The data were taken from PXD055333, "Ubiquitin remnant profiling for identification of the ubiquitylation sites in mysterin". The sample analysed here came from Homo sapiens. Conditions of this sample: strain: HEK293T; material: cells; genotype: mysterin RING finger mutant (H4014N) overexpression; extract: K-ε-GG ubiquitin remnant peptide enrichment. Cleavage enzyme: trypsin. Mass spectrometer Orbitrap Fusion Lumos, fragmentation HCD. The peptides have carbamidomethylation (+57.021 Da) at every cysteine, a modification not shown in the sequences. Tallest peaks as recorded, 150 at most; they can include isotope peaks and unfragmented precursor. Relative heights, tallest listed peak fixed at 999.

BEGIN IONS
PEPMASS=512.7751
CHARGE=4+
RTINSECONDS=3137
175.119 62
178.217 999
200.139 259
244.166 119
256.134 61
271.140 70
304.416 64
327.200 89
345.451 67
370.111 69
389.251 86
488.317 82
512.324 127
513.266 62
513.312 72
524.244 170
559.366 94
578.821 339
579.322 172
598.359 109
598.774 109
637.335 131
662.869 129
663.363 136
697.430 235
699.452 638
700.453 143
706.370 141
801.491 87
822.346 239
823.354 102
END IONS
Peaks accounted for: 175.119 (y1 +R) | 389.251 (y3 +TL) | 488.317 (y4 +V) | 559.366 (y5 +A) | 801.491 (y6 +K[GG]) | 578.821 (y9^2 +PEE) | 662.869 (y11^2 +PA) | 706.370 (y12^2 +S) | 524.244 (b5) | 637.335 (b6 +I) | 579.322 (y9^2 13C)
Candidate peptides:
1. VHSEAISPAPEEK[GG]AVTLR	99%
Elemental formula: C88H146N26O30 | Monoisotopic mass: 2047.0698 Da | Bonds covered: 9 of 17 | Organism: Homo sapiens | Observed mass: 2047.071 Da